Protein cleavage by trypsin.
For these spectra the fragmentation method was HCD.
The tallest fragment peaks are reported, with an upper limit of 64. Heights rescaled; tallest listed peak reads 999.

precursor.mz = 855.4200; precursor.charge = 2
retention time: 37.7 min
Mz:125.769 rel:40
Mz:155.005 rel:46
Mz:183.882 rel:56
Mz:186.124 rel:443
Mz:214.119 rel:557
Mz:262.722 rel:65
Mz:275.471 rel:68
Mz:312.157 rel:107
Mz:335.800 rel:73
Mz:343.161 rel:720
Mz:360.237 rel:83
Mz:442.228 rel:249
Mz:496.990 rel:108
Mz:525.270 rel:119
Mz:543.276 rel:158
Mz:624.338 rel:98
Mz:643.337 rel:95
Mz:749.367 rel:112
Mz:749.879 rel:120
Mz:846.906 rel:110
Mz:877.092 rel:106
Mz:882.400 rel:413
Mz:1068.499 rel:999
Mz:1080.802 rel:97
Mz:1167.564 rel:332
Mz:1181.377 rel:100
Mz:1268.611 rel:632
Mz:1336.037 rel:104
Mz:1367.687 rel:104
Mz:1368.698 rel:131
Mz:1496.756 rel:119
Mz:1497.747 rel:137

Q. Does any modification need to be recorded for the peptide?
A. No, none to report.

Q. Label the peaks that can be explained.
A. y3 = 360.237 | y7 = 882.400 | y9 = 1068.499 | y10 = 1167.564 | y11 = 1268.611 | y12 = 1367.687 | b2 = 214.119 | b3 = 343.161 | b4 = 442.228 | b5 = 543.276 | b5-H2O = 525.270 | b6-H2O = 624.338 | a2 = 186.124 | precursor-NH3^2 = 846.906 | y12 isotope = 1368.698

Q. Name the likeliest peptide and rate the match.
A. NVEVTVSVYDEDGKR - 99%

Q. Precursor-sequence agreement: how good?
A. From the calculated m/z, 855.4207, an error of -0.8 ppm follows.